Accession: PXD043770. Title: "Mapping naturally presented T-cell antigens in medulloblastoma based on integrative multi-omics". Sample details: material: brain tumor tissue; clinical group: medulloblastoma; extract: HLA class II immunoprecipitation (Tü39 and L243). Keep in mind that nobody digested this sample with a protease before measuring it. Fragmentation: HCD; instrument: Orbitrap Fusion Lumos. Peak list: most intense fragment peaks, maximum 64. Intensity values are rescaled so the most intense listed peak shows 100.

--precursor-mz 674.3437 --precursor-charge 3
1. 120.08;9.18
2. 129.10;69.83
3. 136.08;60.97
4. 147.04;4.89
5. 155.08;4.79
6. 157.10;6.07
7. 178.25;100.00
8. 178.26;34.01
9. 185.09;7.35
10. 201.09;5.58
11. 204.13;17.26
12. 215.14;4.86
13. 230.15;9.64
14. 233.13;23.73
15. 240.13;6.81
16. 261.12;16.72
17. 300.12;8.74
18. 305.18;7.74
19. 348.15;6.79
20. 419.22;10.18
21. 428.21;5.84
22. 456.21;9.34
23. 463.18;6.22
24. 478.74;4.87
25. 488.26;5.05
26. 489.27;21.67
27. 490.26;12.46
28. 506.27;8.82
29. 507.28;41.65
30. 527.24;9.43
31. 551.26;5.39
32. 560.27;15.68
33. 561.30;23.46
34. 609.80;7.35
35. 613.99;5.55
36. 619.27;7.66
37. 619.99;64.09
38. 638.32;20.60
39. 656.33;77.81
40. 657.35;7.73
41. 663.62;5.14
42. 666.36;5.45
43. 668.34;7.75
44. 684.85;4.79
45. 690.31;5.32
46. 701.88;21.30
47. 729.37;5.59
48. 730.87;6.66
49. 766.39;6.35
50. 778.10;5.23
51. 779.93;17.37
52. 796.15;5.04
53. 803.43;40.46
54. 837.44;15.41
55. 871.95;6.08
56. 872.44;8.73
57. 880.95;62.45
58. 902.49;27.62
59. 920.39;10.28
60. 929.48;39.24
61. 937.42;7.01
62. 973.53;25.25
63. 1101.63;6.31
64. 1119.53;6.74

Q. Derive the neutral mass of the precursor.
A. The calculation (m/z − 1.00728) × 3 returns 2020.009 Da.

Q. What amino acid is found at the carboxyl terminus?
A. G, glycine.

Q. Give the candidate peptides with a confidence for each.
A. YPSDGVATEKAVELAANTKG, 0.99

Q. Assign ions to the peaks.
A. [(129.10, "internal GV-CO"), (619.99, "y19^3+"), (880.95, "y18^2+"), (136.08, "immonium Y"), (803.43, "y8"), (929.48, "y19^2+"), (902.49, "y9"), (973.53, "y10"), (233.13, "a2"), (561.30, "y6"), (701.88, "y14^2+"), (779.93, "y16^2+"), (204.13, "y2"), (261.12, "b2"), (560.27, "b11^2+"), (837.44, "y17^2+"), (490.26, "y5"), (920.39, "b9"), (419.22, "y4"), (230.15, "internal TK"), (527.24, "internal PSDGVA"), (456.21, "internal PSDGV"), (300.12, "internal PSD"), (872.44, "y18-NH3^2+"), (668.34, "precursor-H2O^3+"), (305.18, "y3"), (657.35, "y7-NH3"), (619.27, "b6"), (185.09, "internal PS"), (609.80, "b12^2+"), (348.15, "b3"), (1119.53, "b11"), (730.87, "b14^2+"), (766.39, "b15^2+"), (1101.63, "y11"), (463.18, "b4"), (871.95, "y18-H2O^2+"), (157.10, "internal GV"), (666.36, "y13^2+"), (551.26, "b11-H2O^2+"), (690.31, "b7")]